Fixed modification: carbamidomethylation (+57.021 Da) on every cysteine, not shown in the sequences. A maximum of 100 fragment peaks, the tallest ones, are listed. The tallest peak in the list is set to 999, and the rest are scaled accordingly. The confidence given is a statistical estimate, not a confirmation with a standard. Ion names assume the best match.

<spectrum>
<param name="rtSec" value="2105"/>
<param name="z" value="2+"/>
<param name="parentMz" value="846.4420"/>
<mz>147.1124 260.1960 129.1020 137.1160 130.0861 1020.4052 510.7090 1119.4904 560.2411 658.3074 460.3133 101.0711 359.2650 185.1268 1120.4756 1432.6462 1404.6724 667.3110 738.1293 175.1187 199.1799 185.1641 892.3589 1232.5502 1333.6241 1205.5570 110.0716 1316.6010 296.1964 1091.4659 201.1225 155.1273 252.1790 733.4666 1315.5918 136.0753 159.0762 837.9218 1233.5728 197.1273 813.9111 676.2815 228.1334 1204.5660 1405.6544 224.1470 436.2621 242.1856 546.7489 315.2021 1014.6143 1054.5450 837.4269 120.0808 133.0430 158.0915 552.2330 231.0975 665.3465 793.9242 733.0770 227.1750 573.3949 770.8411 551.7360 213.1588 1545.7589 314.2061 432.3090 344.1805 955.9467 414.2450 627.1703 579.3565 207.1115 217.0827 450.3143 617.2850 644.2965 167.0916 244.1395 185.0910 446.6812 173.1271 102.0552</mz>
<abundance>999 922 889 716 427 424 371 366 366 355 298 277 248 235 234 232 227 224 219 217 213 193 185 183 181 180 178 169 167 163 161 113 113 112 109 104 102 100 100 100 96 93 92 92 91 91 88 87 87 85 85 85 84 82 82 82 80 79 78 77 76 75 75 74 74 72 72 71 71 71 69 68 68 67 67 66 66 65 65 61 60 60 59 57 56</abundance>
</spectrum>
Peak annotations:
147.1124,y1 +K
260.1960,y2 +L
359.2650,y3 +V
460.3133,y4 +T
573.3949,y5 +L
244.1395,b2 +SR
676.2815,b6
892.3589,b8 +SE
446.6812,b8²⁺
1020.4052,b9 +Q
510.7090,b9²⁺
1119.4904,b10 +V
560.2411,b10²⁺
1232.5502,b11 +L
1333.6241,b12 +T
667.3110,b12²⁺
1545.7589,b14 +VL
129.1020,y1-H2O
130.0861,y1-NH3
242.1856,y2-H2O
793.9242,y14-H2O²⁺
551.7360,b10-NH3²⁺
1315.5918,b12-H2O
1316.6010,b12-NH3
658.3074,b12-H2O²⁺
1204.5660,a11
837.4269,p-H2O²⁺
837.9218,p-NH3²⁺
173.1271,int(TV-CO)
185.1641,int(VL-CO)
201.1225,int(TV)
213.1588,int(VL)
217.0827,int(SE)
228.1334,int(QV)
296.1964,int(VLT-H2O)
314.2061,int(VLT)
101.0711,Q immonium
102.0552,E immonium
133.0430,C(cam) immonium
552.2330,b10-NH3²⁺ 13C
Sequences that fit:
  SRSQGCSEQVLTVLK [0.99]
Modifications: only the fixed ones; Precursor error: +1.3 ppm; Share of listed intensity explained: 61%; Bond coverage: 9 of 14; Stretches of unproven order: S1-R2, S3-C6, S7-E8

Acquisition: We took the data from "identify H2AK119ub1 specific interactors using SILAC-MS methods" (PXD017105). Sample organism: Homo sapiens. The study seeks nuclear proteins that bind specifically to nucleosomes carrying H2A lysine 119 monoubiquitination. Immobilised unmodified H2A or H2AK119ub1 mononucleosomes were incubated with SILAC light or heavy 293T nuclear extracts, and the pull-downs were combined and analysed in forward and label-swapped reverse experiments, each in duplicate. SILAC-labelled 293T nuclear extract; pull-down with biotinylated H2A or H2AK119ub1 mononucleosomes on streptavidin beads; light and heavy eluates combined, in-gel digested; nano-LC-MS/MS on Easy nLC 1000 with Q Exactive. Recorded for this sample: strain: HEK293T; material: nuclear extract pull-down; extract: mononucleosome pull-down, in-gel digest; bait: H2AK119ub1 mononucleosome and unmodified H2A mononucleosome mixed. Protein cleavage by trypsin. MS2 spectra: HCD, acquired on Q Exactive.